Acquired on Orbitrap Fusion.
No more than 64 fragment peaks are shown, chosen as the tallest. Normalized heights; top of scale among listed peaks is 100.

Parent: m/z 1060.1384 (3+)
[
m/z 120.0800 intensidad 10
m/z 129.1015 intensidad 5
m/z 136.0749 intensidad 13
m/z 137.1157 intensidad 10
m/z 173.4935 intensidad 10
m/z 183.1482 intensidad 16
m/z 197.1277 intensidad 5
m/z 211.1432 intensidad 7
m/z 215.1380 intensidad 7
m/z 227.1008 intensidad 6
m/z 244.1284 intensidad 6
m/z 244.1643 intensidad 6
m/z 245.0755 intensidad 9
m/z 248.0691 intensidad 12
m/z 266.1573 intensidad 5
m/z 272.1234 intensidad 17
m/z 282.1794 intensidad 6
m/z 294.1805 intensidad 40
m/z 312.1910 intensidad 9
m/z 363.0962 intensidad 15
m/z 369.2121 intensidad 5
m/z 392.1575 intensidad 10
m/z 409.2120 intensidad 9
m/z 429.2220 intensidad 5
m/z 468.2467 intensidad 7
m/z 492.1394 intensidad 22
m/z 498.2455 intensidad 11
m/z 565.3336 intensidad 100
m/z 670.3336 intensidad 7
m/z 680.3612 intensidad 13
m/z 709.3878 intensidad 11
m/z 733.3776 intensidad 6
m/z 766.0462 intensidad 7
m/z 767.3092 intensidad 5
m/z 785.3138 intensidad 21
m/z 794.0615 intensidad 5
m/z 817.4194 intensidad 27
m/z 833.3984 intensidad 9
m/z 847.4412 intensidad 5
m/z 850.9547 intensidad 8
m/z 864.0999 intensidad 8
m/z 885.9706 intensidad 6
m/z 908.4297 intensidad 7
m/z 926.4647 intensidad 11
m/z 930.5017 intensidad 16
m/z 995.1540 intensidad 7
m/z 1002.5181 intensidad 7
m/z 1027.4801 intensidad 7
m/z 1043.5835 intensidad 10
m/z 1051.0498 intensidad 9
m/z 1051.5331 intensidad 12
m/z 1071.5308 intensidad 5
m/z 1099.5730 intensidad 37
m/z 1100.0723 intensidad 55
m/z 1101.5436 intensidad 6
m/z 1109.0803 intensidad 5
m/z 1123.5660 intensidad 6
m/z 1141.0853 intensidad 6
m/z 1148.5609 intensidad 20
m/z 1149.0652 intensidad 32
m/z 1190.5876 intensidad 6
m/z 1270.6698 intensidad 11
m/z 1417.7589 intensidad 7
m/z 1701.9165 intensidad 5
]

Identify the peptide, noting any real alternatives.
{"SC(cam)DEPLT(ph)PPPHS(ph)PTSMLQLIHDPVSPR(+10)": 0.95}

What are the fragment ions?
| m/z | ion |
|---|---|
| 183.1482 | int(PL-CO) |
| 197.1277 | int(PV) |
| 211.1432 | int(PL) |
| 227.1008 | int(EP) |
| 245.0755 | int(DE) |
| 248.0691 | b2 |
| 282.1794 | y2 |
| 363.0962 | b3 |
| 369.2121 | y3 |
| 392.1575 | int(PLT(ph)) |
| 409.2120 | y7(2+) |
| 429.2220 | int(PPPH) |
| 492.1394 | b4 |
| 565.3336 | y5 |
| 680.3612 | y6 |
| 785.3138 | b7-H3PO4 |
| 817.4194 | y7 |
| 850.9547 | y15(2+) |
| 930.5017 | y8 |
| 1002.5181 | y18-H3PO4(2+) |
| 1027.4801 | precursor-H3PO4(3+) |
| 1043.5835 | y9 |
| 1051.0498 | y19-H3PO4(2+) |
| 1099.5730 | y20-H3PO4(2+) |
| 1100.0723 | y20-H3PO4(2+) isotope |
| 1148.5609 | y20(2+) |
| 1149.0652 | y20(2+) isotope |

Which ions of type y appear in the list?
y2, y3, y5, y6, y7, y8, y9, y15 and y20.

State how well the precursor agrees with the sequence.
A theoretical m/z of 1060.1386 puts the error at -0.2 ppm.

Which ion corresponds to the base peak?
Peak m/z 565.3336 -> y5: the last 5 residues (PVSPR), charge 1+.